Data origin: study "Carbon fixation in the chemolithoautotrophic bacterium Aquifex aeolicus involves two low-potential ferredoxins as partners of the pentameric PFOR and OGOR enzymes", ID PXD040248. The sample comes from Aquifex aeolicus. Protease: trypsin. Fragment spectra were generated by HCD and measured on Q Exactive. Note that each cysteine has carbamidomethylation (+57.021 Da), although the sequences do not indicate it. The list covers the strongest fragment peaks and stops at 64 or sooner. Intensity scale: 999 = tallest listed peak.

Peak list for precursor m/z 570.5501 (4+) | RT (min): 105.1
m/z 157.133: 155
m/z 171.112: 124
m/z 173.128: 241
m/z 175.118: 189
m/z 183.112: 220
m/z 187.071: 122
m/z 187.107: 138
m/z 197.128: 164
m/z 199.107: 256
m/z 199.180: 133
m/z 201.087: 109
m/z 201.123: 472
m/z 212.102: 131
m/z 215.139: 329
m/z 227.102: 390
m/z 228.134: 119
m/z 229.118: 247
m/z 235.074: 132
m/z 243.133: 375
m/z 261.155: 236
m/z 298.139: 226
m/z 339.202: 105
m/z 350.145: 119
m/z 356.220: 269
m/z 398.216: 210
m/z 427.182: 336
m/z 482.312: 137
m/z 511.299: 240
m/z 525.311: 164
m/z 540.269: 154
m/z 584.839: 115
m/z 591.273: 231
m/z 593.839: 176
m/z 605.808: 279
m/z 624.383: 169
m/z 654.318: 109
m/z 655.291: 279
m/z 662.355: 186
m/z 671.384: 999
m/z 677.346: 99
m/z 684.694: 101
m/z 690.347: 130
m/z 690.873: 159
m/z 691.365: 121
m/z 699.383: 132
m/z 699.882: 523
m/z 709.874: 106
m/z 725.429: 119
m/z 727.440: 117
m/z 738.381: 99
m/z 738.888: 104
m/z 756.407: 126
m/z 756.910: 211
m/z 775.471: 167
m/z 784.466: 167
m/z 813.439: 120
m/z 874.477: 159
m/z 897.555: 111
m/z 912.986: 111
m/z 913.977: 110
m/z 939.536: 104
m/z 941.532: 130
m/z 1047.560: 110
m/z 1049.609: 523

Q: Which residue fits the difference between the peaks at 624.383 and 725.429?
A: The spacing comes out at 101.046. That corresponds to threonine (T), residue mass 101.048.

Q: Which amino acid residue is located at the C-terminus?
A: Lysine (K).

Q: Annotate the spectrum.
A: y2+ +NK 261.16, y3+ +H 398.22, y4+ +L 511.30, y5+ +I 624.38, y6+ +T 725.43, y9+ +PNL 1049.61, y9++ 525.31, y10++ +H 593.84, y12++ +PN 699.38, y13++ +N 756.41, y16++ +AEI 912.99, b2+ +ID 229.12, b6+ 655.29, y10-H2O++ 584.84, y12-NH3++ 690.87, a2+ 201.12, internal PEA 298.14, internal PEAE 427.18, internal PEAEI 540.27, y13++ iso1 756.91

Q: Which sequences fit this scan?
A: IDPEAEINPNHPNLTILHNK, 99%

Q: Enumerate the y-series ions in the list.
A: y2, y3, y4, y5, y6, y9, y10, y12, y13 and y16.

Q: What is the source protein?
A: 2-oxoglutarate:ferredoxin oxidoreductase (aq_1166, O67228), residues 111 to 130.